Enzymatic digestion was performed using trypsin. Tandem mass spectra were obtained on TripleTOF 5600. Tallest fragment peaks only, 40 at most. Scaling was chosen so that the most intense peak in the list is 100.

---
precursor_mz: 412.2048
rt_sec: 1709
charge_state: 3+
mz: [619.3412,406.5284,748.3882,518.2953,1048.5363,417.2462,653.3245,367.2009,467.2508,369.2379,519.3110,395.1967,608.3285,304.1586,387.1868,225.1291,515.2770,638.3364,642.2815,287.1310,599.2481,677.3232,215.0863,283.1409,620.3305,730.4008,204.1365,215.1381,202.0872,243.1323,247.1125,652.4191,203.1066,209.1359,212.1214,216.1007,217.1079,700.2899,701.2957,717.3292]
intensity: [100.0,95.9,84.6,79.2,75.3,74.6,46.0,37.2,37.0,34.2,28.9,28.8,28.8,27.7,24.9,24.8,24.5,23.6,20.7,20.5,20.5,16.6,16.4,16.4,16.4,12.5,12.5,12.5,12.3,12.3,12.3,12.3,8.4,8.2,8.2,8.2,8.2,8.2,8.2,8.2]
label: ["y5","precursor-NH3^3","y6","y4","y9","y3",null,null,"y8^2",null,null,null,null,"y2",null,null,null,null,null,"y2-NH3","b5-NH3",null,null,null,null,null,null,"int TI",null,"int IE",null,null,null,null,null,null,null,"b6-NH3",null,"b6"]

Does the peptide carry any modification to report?
No modifications to list.

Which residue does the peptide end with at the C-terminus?
R = arginine.

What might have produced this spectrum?
WDGKETTIER
Assignment confidence: 99%
Lower-ranked matches: none